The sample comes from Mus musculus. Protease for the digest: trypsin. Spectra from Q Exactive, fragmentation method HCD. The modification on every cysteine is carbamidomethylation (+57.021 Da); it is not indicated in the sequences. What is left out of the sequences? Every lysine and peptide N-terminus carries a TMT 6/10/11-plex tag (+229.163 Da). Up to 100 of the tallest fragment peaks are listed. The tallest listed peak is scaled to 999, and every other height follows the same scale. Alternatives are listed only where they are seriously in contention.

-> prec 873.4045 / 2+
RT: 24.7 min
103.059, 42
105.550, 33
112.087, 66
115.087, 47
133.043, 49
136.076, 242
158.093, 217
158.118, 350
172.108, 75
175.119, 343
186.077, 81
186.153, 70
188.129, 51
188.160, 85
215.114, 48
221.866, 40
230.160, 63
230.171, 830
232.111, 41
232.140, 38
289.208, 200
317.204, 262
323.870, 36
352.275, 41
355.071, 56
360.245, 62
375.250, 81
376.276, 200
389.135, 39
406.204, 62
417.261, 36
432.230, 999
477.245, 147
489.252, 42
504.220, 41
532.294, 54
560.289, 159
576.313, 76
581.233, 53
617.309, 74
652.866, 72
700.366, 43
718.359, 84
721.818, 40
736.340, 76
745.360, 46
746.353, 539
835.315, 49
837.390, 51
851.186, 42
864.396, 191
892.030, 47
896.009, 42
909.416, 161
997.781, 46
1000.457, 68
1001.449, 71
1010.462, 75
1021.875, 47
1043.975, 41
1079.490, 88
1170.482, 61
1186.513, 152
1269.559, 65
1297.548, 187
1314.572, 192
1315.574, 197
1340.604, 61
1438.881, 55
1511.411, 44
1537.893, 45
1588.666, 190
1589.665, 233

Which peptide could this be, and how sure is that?
- SDQGEYTCVASSGR, probability 0.99

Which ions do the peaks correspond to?
  112.087 R-NH3 immonium
  133.043 C(cam) immonium
  136.076 Y immonium
  158.093 y1-NH3
  175.119 y1
  215.114 y2-NH3
  230.171 tag ion
  232.140 y2
  289.208 a1
  317.204 b1
  406.204 y4
  432.230 b2
  477.245 y5
  532.294 a3
  560.289 b3
  576.313 y6
  617.309 b4
  718.359 a5
  736.340 y7
  746.353 b5
  837.390 y8
  864.396 precursor-H2O 2+
  909.416 b6
  1000.457 y9
  1010.462 b7
  1170.482 b8
  1186.513 y11
  1269.559 b9
  1297.548 y12-NH3
  1314.572 y12
  1315.574 y12 iso1
  1340.604 b10

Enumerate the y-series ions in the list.
y1, y2, y4, y5, y6, y7, y8, y9, y11 and y12.

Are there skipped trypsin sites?
Count: 0.